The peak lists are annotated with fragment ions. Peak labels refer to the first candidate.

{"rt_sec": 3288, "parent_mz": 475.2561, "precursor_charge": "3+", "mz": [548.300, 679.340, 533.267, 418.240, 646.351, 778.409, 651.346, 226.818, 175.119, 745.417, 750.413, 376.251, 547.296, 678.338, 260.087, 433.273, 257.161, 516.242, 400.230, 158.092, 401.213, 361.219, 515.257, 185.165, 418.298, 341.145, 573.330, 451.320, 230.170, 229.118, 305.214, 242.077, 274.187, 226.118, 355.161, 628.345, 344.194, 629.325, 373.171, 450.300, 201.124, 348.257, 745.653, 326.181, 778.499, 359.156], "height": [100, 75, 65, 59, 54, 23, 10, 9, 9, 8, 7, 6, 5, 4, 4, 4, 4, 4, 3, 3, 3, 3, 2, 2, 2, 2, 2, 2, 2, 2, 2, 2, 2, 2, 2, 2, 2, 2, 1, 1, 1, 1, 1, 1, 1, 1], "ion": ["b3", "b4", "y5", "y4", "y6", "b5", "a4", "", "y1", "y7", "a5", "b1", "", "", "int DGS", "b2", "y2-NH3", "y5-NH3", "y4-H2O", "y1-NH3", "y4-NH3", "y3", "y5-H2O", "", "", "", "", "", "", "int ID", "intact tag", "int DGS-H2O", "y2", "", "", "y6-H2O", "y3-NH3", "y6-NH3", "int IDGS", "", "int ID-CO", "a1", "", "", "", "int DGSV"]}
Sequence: (+304.21)-AGDMVIDGSVR [confident]
PTMs: a TMTpro tag on the N-terminus | Formula: C53[13C]7H103N15[15N]2O20S | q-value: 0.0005 | Neutral mass: 1422.746 Da | Stretches of unproven order: none

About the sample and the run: Enzymatic digestion was performed using trypsin. Acquired on Orbitrap Fusion Lumos.